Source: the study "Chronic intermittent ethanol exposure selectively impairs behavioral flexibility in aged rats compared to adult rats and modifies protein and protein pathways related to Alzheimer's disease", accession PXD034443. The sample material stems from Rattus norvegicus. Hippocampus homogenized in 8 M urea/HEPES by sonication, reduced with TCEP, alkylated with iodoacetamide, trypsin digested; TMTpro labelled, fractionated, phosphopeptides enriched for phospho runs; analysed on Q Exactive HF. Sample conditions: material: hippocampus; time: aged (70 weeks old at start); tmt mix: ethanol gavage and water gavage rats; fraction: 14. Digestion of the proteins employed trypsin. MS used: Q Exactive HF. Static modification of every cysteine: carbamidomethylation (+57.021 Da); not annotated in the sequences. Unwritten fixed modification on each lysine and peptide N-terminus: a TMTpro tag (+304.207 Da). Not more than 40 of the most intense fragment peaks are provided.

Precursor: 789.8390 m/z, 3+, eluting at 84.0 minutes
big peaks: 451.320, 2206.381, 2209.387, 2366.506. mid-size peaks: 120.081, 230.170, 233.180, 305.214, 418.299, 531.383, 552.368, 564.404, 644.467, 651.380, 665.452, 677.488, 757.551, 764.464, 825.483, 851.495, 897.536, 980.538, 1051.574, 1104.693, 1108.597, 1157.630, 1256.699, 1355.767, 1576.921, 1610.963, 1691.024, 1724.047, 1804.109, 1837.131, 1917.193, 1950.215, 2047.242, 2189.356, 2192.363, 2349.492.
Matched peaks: 305.214: cleaved tag, 418.299: b1+, 451.320: y1+, 531.383: b2+, 564.404: y2+, 644.467: b3+, 677.488: y3+, 757.551: b4+, 1610.963: y8+, 1691.024: b9+, 1724.047: y9+, 1804.109: b10+, 1837.131: y10+, 1917.193: b11+, 1950.215: y11+
Peptide candidates:
  LILINEKEELLK (near certain)
Calculated mass: 2366.4970 Da | Matched intensity: 29% | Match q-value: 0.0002 | Source protein: WW and C2 domain containing 1 (Wwc1, A0ABK0L144) | Location: 341-352 | Observed mass: 2366.495 Da
Probable co-eluting peptide: AAFGLSEAGFNTACLTK (3+, m/z 789.43): 552.368: y2+, 651.380: b4+, 665.452: y3+, 764.464: b5+, 825.483: y4+, 851.495: b6+, 980.538: b7+, 1051.574: b8+, 1108.597: b9+